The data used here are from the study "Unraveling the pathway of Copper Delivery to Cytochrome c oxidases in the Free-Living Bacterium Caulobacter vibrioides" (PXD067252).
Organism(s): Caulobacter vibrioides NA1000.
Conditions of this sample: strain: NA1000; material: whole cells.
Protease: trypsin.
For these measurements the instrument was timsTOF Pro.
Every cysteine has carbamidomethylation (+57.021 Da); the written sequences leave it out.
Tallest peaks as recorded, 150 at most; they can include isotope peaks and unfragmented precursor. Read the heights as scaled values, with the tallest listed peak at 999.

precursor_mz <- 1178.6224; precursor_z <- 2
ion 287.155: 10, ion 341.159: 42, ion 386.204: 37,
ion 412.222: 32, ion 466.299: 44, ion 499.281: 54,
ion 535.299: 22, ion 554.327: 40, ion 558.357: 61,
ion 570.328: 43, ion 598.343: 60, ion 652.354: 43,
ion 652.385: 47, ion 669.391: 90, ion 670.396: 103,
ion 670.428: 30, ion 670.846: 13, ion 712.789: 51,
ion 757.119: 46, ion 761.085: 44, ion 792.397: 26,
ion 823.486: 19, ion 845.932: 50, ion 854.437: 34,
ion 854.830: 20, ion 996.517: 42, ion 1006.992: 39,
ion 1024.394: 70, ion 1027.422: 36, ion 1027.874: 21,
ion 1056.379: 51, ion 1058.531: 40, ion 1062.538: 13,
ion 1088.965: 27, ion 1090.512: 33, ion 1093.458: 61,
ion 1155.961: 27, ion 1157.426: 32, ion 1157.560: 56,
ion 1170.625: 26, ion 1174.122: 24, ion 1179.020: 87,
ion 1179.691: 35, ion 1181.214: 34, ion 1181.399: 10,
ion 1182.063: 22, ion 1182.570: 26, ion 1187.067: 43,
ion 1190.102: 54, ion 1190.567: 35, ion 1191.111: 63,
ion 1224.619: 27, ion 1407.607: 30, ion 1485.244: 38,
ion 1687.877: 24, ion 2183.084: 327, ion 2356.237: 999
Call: TGQVLAVPGASGAVEQVLM[+15.9949]GVGSGR (weak, 60%) or another sequence or form (weak, 40%)
Fragment ions:
y_8: 792.397
b_4: 386.204
b_5: 499.281
b_6: 570.328
b_7: 669.391
b_7-NH3: 652.354